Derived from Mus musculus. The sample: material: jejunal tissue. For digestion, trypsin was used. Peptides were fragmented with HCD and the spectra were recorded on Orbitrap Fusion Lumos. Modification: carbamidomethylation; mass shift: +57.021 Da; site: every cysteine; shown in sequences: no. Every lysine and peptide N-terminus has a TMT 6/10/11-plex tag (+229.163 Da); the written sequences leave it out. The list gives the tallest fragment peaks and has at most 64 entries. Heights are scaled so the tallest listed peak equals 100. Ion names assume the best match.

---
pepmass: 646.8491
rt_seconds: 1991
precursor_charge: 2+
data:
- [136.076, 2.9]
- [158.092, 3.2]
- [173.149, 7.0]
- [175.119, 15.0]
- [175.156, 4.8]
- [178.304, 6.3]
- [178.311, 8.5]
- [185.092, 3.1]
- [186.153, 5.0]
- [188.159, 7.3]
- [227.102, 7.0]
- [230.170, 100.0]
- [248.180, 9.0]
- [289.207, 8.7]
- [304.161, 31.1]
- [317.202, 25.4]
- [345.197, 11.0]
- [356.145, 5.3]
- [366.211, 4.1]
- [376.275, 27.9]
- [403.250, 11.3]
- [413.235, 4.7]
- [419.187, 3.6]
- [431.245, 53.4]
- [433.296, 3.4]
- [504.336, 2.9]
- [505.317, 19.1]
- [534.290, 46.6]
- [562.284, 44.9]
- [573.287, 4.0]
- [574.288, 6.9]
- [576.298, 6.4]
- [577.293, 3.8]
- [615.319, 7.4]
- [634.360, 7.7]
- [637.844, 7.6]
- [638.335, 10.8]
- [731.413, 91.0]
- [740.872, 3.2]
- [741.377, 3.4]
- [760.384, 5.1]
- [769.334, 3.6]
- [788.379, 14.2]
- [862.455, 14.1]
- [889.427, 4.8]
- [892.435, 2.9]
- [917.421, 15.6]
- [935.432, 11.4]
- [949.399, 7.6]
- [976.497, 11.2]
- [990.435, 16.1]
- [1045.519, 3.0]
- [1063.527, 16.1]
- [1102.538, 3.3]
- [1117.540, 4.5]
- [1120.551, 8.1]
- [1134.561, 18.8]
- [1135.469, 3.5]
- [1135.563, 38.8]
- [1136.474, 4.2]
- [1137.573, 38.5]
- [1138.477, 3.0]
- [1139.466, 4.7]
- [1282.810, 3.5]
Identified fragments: 376.275 is y1 | 505.317 is y2 | 634.360 is y3 | 731.413 is y4 | 366.211 is y4^2 | 862.455 is y5 | 976.497 is y6 | 317.202 is b1 | 431.245 is b2 | 562.284 is b3 | 788.379 is b5 | 917.421 is b6 | 413.235 is b2-18 | 289.207 is a1 | 403.250 is a2 | 534.290 is a3 | 760.384 is a5 | 889.427 is a6 | 637.844 is precursor-18^2 | 638.335 is precursor-17^2 | 227.102 is internal PE | 356.145 is internal PEE | 230.170 is cleaved tag
Best candidate: SNMPEEK (very high)
PTMs: only the fixed ones
Precursor error: -0.9 ppm
Intensity explained: 61%
Cleavages seen: 6 of 6
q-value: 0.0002
Protein's organism: Mus musculus
Precursor neutral mass: 1291.684 Da
Peptide ends: one end was not made by the enzyme
Order not shown by the fragments: none